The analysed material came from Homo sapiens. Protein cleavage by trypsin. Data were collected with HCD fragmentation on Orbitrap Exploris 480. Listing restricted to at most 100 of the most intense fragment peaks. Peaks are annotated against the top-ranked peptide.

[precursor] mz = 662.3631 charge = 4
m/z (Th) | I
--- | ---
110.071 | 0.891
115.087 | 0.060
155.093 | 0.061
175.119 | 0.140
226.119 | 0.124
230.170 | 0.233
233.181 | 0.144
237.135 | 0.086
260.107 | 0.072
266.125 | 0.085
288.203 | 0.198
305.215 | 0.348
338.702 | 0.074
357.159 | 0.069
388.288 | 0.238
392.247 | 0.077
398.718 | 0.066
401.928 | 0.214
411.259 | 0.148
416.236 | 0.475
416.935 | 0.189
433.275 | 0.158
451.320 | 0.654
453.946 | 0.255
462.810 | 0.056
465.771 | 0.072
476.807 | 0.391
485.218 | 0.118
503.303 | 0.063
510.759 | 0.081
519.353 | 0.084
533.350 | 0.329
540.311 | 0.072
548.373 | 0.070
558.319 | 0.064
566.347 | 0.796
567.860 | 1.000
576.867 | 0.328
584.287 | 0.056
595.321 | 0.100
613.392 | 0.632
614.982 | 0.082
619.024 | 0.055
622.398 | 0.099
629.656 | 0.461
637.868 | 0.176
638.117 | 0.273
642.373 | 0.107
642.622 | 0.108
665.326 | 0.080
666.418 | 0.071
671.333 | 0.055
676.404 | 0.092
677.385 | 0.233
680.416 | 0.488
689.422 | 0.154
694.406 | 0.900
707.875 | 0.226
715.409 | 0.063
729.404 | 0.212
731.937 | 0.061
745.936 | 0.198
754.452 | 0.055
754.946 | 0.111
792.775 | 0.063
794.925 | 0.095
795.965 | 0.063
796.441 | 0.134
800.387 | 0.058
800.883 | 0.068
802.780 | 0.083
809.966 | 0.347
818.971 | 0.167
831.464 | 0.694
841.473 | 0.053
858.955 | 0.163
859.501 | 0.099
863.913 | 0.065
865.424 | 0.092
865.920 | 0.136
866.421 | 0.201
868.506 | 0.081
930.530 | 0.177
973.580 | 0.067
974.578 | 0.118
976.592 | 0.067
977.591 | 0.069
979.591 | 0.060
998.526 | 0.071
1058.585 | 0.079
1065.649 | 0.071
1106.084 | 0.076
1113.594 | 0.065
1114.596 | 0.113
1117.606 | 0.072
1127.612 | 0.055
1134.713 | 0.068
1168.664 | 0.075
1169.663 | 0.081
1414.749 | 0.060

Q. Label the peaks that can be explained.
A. 110.071: Imm-H, 226.119: int PQ, 237.135: int VH, 260.107: int QM, 266.125: int HQ, 305.215: whole tag, 338.702: y3-H2O²⁺, 357.159: int PQM, 416.236: y4²⁺, 433.275: b1, 451.320: y1, 465.771: y5²⁺, 476.807: b3²⁺, 485.218: int PQMQ, 533.350: b4²⁺, 566.347: y2, 567.860: b5-H3PO4²⁺, 584.287: int PQMQV, 595.321: y7²⁺, 637.868: precursor-H3PO4⁴⁺, 638.117: precursor-H3PO4⁴⁺ isotope, 677.385: y3-NH3, 680.416: b7-H3PO4²⁺, 694.406: y3, 707.875: y9²⁺, 729.404: b7²⁺, 745.936: b8-H3PO4²⁺, 794.925: b8²⁺, 809.966: b9-H3PO4²⁺, 831.464: y4, 858.955: b9²⁺, 859.501: b10-H3PO4²⁺, 930.530: y5, 1058.585: y6, 1134.713: b5-H3PO4, 1414.749: y9

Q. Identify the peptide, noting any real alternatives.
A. {"[TMTpro]-QSK[TMTpro]LS[Phospho]PQMQVHQDK[TMTpro]": 0.99}

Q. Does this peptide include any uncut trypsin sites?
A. 1; cleavage was missed after K3.

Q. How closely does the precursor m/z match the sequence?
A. We calculate m/z 662.3618, so the error is +1.9 ppm.

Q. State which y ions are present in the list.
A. y1, y2, y3, y4, y5, y6, y7 and y9.